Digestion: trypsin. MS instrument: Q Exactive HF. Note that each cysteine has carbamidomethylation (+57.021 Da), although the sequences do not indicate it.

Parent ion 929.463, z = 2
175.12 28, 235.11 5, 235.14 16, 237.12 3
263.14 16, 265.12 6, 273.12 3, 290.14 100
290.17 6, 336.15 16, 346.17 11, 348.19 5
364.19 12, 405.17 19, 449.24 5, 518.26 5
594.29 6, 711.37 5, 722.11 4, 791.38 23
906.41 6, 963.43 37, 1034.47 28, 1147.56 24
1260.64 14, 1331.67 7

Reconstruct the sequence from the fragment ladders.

For the precursor at m/z 929.463 in charge state 2+, the neutral mass is 1856.911 Da.

y-ion series, C-terminus onward, starting at 19.018 (water plus a proton):
y1 175.12: +156.10 = R
y2 290.14: +115.02 = D
y3 405.17: +115.03 = D
y4 518.26: +113.09 = L/I
y(n) 791.38: +273.12 = a mass that would fit C(+57.02) + L/I, or S + W
y(n) 906.41: +115.03 = D
y(n) 963.43: +57.02 = G
y(n) 1034.47: +71.04 = A
y(n) 1147.56: +113.09 = L/I
y(n) 1260.64: +113.08 = L/I
y(n) 1331.67: +71.03 = A
Final y -> MH+: 526.25 = a stretch of undetermined residues

Reading from the N-terminal end, the b series starts at a proton (1.007):
b2 263.14: +262.13 = a mass that would fit V + Y
b3 364.19: +101.05 = T
b(n) 711.37: +347.18 = a stretch of undetermined residues

Joining the ladders at b 364.19 and y 1331.67: 163.07 = Y

These steps get as far as [gap 262.13]TYALLAGD[gap 273.12]LDDR, leaving the gaps open. Mass does not tell L from I, so L stands for either.

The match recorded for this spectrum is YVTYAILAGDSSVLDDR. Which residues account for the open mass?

Gap 262.13 -> YV (262.132)
Gap 273.12 -> SSV (273.132)
Its calculated mass is 1856.916 Da, and the precursor gives 1856.911.

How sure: confident
Annotated peaks:
y(1) 175.12
int YA 235.11
a(2) 235.14
int TY-CO 237.12
b(2) 263.14
int TY 265.12
y(2)-NH3 273.12
y(2) 290.14
int TYA 336.15
b(3)-H2O 346.17
int YAI 348.19
b(3) 364.19
y(3) 405.17
int TYAI 449.24
y(4) 518.26
b(6) 711.37
y(7) 791.38
y(8) 906.41
y(9) 963.43
y(10) 1034.47
y(11) 1147.56
y(12) 1260.64
y(13) 1331.67